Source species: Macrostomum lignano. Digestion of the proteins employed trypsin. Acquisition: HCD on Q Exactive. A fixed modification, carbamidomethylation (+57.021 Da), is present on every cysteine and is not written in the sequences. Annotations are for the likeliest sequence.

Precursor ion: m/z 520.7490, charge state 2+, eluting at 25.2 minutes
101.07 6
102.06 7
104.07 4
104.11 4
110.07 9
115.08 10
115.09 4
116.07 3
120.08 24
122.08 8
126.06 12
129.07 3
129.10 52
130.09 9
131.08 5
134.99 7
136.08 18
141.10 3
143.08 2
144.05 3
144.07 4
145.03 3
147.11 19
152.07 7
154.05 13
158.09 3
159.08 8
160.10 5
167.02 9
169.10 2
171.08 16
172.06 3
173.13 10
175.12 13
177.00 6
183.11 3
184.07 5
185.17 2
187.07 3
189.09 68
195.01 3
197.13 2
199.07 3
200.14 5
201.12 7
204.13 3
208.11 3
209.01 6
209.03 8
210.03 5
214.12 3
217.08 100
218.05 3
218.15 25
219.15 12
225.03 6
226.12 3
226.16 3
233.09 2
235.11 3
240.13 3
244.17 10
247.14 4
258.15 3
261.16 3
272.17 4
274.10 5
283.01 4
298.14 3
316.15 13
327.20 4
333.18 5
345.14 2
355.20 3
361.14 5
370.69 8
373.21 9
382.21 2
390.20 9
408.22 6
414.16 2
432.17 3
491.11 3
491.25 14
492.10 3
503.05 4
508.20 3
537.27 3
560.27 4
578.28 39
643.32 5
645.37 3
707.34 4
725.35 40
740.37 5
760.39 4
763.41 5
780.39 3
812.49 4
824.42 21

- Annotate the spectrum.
  y1 (147.11); y2 (218.15); y3 (333.18); y4 (390.20); y5 (491.25); y6 (578.28); y7 (725.35); y8 (824.42); b2 (217.08); b3 (316.15); y1-H2O (129.10); y1-NH3 (130.09); y2-H2O (200.14); y2-NH3 (201.12); y6-H2O (560.27); y7-H2O (707.34); b2-H2O (199.07); b3-H2O (298.14); a2 (189.09); int(TG-CO) (131.08); int(TG) (159.08); int(DA) (187.07); int(VF-CO) (219.15); int(FS) (235.11); int(VF) (247.14); int(TGD) (274.10); int(TGDA) (345.14); int(STGD) (361.14); imm E (102.06); imm F (120.08)

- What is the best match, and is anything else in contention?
  SEVFSTGDAK (very strong, 99%)

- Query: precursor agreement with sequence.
  The mass error is +1.2 ppm, as the calculated m/z is 520.7484.

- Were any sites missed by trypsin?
  There are none.

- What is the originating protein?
  Small ribosomal subunit protein RACK1 (A0A1I8G4W9), residues 271 to 280 (shared; other genes: 1).